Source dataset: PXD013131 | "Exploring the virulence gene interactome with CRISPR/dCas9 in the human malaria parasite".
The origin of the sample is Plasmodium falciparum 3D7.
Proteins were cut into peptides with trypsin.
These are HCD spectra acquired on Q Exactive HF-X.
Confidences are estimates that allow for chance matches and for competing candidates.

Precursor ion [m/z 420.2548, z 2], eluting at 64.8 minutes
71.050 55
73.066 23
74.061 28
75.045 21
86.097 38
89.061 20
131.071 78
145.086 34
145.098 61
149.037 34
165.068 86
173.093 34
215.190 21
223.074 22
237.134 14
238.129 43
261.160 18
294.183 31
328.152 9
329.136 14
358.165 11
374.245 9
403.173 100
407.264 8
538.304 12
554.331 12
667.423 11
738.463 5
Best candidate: TALFIFK - 99%
Chemical formula: C43H66N8O9; Precursor mass error: -0.3 ppm; Explained intensity: 28%; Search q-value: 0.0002; Source protein: Ubiquitin carboxyl-terminal hydrolase, putative (PF3D7_0726500, Q8IBJ1); Species: Plasmodium falciparum; Observed mass: 838.495 Da
What each peak is: a2 145.10 | L/I immonium 86.10 | b2 173.09 | y2 294.18 | a1 74.06 | y4 554.33 | y5 667.42 | internal-LFI 374.25 | y3 407.26 | y6 738.46